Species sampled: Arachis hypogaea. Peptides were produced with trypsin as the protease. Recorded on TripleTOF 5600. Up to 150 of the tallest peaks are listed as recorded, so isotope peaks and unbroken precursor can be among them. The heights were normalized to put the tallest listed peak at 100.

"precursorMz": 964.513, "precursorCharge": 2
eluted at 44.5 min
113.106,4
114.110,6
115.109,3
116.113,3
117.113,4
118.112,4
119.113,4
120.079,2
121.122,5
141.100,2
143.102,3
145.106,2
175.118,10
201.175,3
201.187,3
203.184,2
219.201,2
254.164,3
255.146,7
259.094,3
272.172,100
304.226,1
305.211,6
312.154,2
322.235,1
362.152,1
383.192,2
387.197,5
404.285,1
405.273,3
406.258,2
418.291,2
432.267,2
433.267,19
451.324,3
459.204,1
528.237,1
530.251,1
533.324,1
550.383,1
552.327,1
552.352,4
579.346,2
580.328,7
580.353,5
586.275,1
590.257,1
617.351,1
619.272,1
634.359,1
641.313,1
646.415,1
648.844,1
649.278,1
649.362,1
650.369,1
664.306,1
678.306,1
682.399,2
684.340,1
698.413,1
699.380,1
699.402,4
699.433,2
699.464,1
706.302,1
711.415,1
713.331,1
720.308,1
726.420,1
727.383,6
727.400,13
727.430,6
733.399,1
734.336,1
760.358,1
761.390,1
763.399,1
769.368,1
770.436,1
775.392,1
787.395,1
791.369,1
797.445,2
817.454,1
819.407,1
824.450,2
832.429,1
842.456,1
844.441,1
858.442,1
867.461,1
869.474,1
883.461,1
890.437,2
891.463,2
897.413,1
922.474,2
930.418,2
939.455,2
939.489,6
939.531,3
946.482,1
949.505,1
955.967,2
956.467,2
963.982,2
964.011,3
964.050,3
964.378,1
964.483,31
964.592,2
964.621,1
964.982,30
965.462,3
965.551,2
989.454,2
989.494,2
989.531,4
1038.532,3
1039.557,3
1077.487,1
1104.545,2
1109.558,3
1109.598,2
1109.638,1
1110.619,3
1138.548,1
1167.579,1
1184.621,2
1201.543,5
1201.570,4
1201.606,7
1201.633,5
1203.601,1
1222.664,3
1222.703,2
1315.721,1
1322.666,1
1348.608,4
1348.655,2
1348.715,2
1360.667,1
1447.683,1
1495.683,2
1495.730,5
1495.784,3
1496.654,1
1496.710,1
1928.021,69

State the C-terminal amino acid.
The residue is arginine (R).

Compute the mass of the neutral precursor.
The neutral mass is 1927.011 Da, from (m/z − 1.00728) × 2.

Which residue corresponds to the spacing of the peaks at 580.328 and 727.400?
The interval measures 147.072 and matches phenylalanine (F), residue mass 147.068.

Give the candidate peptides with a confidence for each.
[iTRAQ8plex]-QFFPDVAIGFDDPR [0.99]

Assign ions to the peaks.
tag reporter = 113.106 | tag reporter = 114.110 | tag reporter = 115.109 | tag reporter = 116.113 | tag reporter = 117.113 | tag reporter = 118.112 | tag reporter = 119.113 | tag reporter = 121.122 | y1 = 175.118 | y2-NH3 = 255.146 | y2 = 272.172 | cleaved tag = 305.211 | int(PDV) = 312.154 | int(PDVA) = 383.192 | y3 = 387.197 | a1 = 405.273 | b1 = 433.267 | a2 = 552.352 | b2 = 580.328 | a3 = 699.402 | y6 = 706.302 | b3 = 727.400 | y7 = 819.407 | b4 = 824.450 | y8 = 890.437 | b5-NH3 = 922.474 | b5 = 939.489 | prec-NH3++ = 955.967 | prec-NH3++ isotope = 956.467 | y9 = 989.494 | b6 = 1038.532 | y10 = 1104.545 | b7 = 1109.598 | y11 = 1201.570 | b8 = 1222.664 | y12 = 1348.655 | y13 = 1495.730

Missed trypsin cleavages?
There are none.

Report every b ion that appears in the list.
b1, b2, b3, b4, b5, b6, b7 and b8.

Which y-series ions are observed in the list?
y1, y2, y3, y6, y7, y8, y9, y10, y11, y12 and y13.

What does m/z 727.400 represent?
m/z 727.400 is b3: the first 3 residues (QFF), charge 1+.